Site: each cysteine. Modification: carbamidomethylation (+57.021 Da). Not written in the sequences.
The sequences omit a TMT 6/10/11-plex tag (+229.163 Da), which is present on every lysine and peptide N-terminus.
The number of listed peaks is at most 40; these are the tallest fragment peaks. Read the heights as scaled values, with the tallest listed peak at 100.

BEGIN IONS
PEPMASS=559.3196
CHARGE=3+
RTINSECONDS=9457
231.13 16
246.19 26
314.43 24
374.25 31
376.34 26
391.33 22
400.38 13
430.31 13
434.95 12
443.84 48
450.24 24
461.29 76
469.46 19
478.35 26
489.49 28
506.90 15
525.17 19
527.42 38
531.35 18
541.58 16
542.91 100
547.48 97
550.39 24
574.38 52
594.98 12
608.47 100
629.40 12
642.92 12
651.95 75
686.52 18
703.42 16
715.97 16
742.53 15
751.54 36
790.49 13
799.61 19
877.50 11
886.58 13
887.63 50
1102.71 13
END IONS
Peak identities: 231.13 is y4 2+ | 246.19 is y2 | 374.25 is y3 | 430.31 is y8-H2O 2+ | 434.95 is b6-H2O 2+ | 443.84 is b6 2+ | 461.29 is y4 | 478.35 is b7-H2O 2+ | 542.91 is b8-H2O 2+ | 574.38 is y5 | 608.47 is b9 2+ | 642.92 is b10-H2O 2+ | 651.95 is b10 2+ | 686.52 is b4 | 703.42 is y6 | 715.97 is b11 2+ | 742.53 is b12-H2O 2+ | 751.54 is b12 2+ | 790.49 is y7 | 799.61 is b5 | 877.50 is y8 | 886.58 is b6 | 1102.71 is b8
Proposed sequence: Q(+0.98)LLTLSSELSQAR
Estimated confidence: very high
Mods: deamidation on Q1; Formula: C69[13C]4H127N18[15N]O25; Mass error: +0.9 ppm; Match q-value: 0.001; Neutral mass: 1674.937 Da; Order not shown by the fragments: Q1-T4

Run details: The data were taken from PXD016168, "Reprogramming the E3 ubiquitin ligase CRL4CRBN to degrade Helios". This sample is of Homo sapiens origin. Sample details: run type: fraction series; strain: Jurkat; material: cells; health: T-cell acute lymphoblastic leukemia cell line; time: 4 hours; tmt channels: vehicle (DMSO) x3, ALV1 1 µM, ALV2 1 µM; fraction: 20. For digestion, trypsin was used. The fragmentation method was CID, and the measurements were made on Orbitrap Fusion Lumos. Fragment masses are of low resolution, good to about 0.5 m/z.